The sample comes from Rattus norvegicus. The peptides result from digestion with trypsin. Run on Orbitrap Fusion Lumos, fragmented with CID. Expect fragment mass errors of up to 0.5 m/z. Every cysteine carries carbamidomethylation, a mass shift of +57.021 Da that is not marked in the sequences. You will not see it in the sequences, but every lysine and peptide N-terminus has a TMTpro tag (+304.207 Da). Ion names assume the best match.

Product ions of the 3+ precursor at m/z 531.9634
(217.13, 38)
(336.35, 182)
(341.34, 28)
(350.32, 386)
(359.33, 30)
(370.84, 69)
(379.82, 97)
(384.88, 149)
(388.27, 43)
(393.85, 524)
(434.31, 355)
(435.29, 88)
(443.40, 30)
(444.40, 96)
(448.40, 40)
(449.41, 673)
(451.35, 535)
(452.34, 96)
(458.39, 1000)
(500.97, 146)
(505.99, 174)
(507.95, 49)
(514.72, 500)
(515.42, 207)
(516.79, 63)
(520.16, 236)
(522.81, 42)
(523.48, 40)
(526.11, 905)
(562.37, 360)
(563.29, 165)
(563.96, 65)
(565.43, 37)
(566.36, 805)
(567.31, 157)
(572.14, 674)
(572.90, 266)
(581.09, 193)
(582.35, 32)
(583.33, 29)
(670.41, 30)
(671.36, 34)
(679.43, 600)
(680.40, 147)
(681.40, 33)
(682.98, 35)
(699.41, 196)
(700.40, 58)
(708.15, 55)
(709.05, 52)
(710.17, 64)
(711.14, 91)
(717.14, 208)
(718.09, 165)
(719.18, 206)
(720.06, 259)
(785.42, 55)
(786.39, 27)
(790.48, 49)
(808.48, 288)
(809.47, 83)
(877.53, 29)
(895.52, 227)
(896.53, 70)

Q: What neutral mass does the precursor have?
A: Using (m/z − 1.00728) × 3, the mass is 1592.868 Da.

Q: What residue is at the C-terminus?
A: Lysine, written K.

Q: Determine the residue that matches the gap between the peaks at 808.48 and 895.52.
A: Here the gap is 87.04, a match for serine (S) with its residue mass of 87.03.

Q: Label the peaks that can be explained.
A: y1 at 451.35 | y2 at 566.36 | y3 at 679.43 | y4 at 808.48 | y5 at 895.52 | y5^2+ at 448.40 | y6^2+ at 516.79 | y7^2+ at 581.09 | b1 at 434.31 | b2 at 562.37 | b3 at 699.41 | b3^2+ at 350.32 | b4^2+ at 393.85 | b5^2+ at 458.39 | b6^2+ at 514.72 | y4-18 at 790.48 | y5-18 at 877.53 | b4-18^2+ at 384.88 | b5-18^2+ at 449.41 | b6-18^2+ at 505.99 | a3 at 671.36 | p-18^3+ at 526.11 | b1 13C at 435.29 | y1 13C at 452.34 | b2 13C at 563.29 | y2 13C at 567.31 | y3 13C at 680.40 | b3 13C at 700.40 | y4 13C at 809.47 | y5 13C at 896.53

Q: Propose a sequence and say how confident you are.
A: EQHSELDK
Certainty: 0.99
Also possible: none

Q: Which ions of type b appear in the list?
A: b1, b2, b3, b4, b5 and b6.

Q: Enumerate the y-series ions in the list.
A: y1, y2, y3, y4, y5, y6 and y7.

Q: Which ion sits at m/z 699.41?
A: The m/z 699.41 peak is b3, meaning the first 3 residues (EQH), charge 1+.

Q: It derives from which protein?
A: Peripherin (Prph, P21807), residues 455 to 462; the same sequence is also encoded elsewhere (other genes: 1).